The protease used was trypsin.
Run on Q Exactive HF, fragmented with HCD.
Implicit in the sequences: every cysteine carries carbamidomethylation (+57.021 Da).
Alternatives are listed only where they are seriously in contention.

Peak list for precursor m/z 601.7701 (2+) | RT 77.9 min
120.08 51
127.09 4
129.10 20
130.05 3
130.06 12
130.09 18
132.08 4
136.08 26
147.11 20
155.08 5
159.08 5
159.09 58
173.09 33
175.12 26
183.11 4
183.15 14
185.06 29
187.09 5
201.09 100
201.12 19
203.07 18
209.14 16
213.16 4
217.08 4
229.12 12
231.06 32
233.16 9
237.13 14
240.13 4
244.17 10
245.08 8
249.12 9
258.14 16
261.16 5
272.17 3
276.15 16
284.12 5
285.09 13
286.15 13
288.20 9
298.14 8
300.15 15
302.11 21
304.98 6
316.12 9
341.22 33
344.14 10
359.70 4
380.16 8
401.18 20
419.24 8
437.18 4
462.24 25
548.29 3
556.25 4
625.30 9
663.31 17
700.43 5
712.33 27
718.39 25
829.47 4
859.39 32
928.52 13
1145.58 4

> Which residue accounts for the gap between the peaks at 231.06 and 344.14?
Observed difference: 113.08. Matching residue: leucine or isoleucine (L/I). Residue mass: 113.08.

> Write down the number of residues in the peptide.
The peptide has 9 residues.

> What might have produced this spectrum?
DDLFSYWEK
Chance of being right: 0.99

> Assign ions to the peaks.
159.09 [imm W], 120.08 [imm F], 231.06 [b2], 859.39 [y6], 712.33 [y5], 136.08 [imm Y], 462.24 [y3], 147.11 [y1], 129.10 [y1-H2O], 203.07 [a2], 130.09 [y1-NH3], 276.15 [y2], 258.14 [y2-H2O], 344.14 [b3], 625.30 [y4]